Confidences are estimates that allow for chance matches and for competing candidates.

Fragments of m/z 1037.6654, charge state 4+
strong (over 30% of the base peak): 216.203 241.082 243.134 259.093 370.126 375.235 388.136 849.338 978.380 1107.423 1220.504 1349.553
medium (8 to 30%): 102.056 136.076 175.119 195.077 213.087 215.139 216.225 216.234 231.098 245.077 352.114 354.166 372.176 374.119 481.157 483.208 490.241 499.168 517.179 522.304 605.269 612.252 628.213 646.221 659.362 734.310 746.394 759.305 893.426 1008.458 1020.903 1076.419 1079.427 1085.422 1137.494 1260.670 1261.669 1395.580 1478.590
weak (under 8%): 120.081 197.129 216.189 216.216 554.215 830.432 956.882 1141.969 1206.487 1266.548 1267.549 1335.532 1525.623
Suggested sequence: GRFEDEDEELEEEEELEEEEEEEEEDM[+15.9949]SHFSLR, probability 0.99
PTMs: oxidation on M27
Calculated mass: 4146.6291 Da
Cleavages seen: 23 of 32
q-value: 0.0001
Protein match: Polycomb group RING finger protein 6 (PCGF6, Q9BYE7)
Order not shown by the fragments: G1-E4, S31-L32
Fragment annotation:
ion	m/z
b9	1107.423
internal EE	259.093
internal EE-H2O	241.082
b11	1349.553
b10	1220.504
internal EEE-H2O	370.126
b7	849.338
internal EEE	388.136
y3	375.235
b8	978.380
internal EL	243.134
y4	522.304
y1	175.119
E immonium	102.056
internal EL-CO	215.139
y9	1137.494
b5	605.269
internal EEL	372.176
y17++	1085.422
internal EE-CO	231.098
y5	659.362
y7	893.426
b4	490.241
y6	746.394
internal EEL-H2O	354.166
b12	1478.590
b6	734.310
internal EEEE	517.179
internal ED	245.077
y16++	1020.903
a9	1079.427
y17-H2O++	1076.419
y11	1395.580
internal EDE	374.119
y8	1008.458
y19++	1206.487
F immonium	120.081
y10 isotope	1267.549
y10	1266.548
y18++	1141.969
b9++	554.215
y21++	1335.532

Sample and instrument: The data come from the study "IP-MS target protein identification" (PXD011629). Monoclonal antibodies were used to immunoprecipitate their target proteins from cell culture extracts, maize or zebrafish tissue lysates. The specific bands, identified by comparison with a negative antibody control on SDS-PAGE and Western blot, were excised and analysed by LC-MS/MS to identify the antigen. Recorded for this sample: material: SDS-PAGE gel band of immunoprecipitate; treatment: immunoprecipitation with monoclonal antibody; extract: antibody pull-down, in-gel digest. Proteolysis was carried out with trypsin. The data were collected using HCD fragmentation.